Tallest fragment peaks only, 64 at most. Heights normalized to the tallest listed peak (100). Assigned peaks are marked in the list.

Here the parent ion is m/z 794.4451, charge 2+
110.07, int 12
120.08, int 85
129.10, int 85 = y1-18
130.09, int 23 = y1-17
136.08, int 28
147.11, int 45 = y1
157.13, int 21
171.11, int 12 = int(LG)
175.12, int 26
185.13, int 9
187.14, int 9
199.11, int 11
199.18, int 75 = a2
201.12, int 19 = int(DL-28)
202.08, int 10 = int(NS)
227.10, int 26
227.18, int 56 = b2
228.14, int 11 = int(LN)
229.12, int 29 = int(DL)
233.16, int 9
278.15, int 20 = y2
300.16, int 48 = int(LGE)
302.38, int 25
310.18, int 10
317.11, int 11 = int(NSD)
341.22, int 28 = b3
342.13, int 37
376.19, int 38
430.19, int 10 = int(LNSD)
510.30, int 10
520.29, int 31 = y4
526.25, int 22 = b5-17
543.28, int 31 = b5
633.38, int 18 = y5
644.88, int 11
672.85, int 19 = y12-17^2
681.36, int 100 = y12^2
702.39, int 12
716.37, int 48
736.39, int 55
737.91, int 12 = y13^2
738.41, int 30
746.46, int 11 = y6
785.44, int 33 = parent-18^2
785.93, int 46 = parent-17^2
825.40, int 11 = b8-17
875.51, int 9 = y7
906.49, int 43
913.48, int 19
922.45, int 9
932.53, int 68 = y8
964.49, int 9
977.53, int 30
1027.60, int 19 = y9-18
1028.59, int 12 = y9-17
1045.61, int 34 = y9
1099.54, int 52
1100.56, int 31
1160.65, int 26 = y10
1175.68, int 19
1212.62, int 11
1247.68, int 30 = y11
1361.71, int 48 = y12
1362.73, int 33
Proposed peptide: LLNSDLGELINKMK - 0.99
Mods: none | Calculated monoisotopic mass: 1586.8702 Da | Precursor error: +3.4 ppm | Intensity explained: 58% | Protein match: Focal adhesion kinase 1 (PTK2, Q05397)

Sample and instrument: The sample was sourced from Homo sapiens. Conditions of this sample: material: cultured breast cancer cells. Protease for the digest: trypsin. How were the ions fragmented? By HCD.